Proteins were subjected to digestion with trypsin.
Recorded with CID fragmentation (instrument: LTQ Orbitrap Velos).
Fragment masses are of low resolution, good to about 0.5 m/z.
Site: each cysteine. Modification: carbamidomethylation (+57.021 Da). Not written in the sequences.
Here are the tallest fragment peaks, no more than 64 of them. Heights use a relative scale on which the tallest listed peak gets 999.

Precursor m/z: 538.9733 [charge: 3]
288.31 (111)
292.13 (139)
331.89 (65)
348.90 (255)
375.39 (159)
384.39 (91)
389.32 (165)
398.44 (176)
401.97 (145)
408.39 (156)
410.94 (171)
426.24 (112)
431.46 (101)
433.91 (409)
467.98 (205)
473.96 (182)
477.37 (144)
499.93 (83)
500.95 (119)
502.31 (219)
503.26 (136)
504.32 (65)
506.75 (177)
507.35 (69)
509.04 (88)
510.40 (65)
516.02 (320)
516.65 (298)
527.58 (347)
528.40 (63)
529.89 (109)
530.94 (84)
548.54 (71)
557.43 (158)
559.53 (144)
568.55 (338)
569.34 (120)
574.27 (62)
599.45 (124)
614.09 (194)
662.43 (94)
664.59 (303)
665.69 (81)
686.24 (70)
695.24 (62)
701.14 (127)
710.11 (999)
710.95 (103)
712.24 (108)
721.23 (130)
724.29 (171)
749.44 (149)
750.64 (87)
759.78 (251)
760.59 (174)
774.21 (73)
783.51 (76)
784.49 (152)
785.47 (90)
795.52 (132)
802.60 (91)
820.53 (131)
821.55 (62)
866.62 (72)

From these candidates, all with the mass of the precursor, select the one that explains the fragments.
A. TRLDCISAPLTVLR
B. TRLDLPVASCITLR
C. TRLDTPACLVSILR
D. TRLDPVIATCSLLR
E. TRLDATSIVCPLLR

Candidate B, TRLDLPVASCITLR. How many b and y ions does each candidate match? 5 for A, 21 for B, 3 for C, 13 for D and 6 for E.

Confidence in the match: very strong
Annotated peaks:
mz,ion
433.91,b8(2+)
664.59,b12(2+)
348.90,b6(2+)
502.31,y4
614.09,b11(2+) or y11-18(2+)
398.44,b7(2+)
410.94,y7(2+)
389.32,y3
557.43,b10(2+)
749.44,y6
477.37,b9(2+)
795.52,b7
820.53,y7
721.23,b13(2+)
599.45,b5
288.31,y2
662.43,y5
509.04,y9(2+)
866.62,b8
548.54,b10-18(2+)
331.89,y5(2+)
821.55,y7 M+1